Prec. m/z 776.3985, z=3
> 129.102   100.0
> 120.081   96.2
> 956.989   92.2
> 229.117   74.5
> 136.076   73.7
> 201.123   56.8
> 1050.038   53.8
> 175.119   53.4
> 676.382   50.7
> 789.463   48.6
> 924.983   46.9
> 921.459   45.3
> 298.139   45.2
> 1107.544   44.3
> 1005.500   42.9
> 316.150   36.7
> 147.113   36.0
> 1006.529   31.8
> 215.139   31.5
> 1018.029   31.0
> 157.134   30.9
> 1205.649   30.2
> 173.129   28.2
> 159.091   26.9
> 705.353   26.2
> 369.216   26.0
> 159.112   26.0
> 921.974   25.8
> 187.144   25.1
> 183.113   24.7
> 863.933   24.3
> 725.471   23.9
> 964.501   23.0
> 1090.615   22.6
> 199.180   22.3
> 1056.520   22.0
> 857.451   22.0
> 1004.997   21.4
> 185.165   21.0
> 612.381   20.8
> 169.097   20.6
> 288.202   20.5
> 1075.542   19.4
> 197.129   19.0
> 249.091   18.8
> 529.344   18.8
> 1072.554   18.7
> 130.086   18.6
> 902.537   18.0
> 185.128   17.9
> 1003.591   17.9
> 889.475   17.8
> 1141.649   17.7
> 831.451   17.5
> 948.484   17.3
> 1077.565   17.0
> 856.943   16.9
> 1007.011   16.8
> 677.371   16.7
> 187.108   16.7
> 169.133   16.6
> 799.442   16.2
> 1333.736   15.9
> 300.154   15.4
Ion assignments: 175.12 is y1 +R; 288.20 is y2 +L; 529.34 is y4 +QL; 676.38 is y5 +M[Oxidation]; 789.46 is y6 +I; 902.54 is y7 +L; 1003.59 is y8 +T; 1090.62 is y9 +S; 1205.65 is y10 +D; 1333.74 is y11 +K; 799.44 is y13++ +TY; 856.94 is y14++ +D; 921.46 is y15++ +E; 956.99 is y16++ +A; 1006.53 is y17++ +V; 1050.04 is y18++ +S; 1107.54 is y19++ +D; 229.12 is b2 +LD; 316.15 is b3 +S; 612.38 is y5-CH4SO; 1141.65 is y10-CH4SO; 924.98 is y16-CH4SO++; 948.48 is y16-NH3++; 1018.03 is y18-CH4SO++; 1075.54 is y19-CH4SO++; 298.14 is b3-H2O; 201.12 is a2; 159.11 is internal SV-CO; 169.10 is internal SV-H2O; 187.11 is internal SV; 187.14 is internal TL-CO; 197.13 is internal TL-H2O; 215.14 is internal TL; 300.15 is internal VAE; 136.08 is imm(Y); 857.45 is y14++ 13C
Best candidate: LDSVAEDTYKDSTLIM[Oxidation]QLLR
Confidence: very strong, 99%
PTMs: oxidation on M16 | Elemental formula: C100H167N25O36S | Calculated monoisotopic mass: 2326.1726 Da | Precursor error: +0.4 ppm | Bonds covered: 17 of 19 | Observed mass: 2326.174 Da | Cleavage: one end was not made by the enzyme

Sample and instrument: Protease for the digest: trypsin. Fragmented by HCD.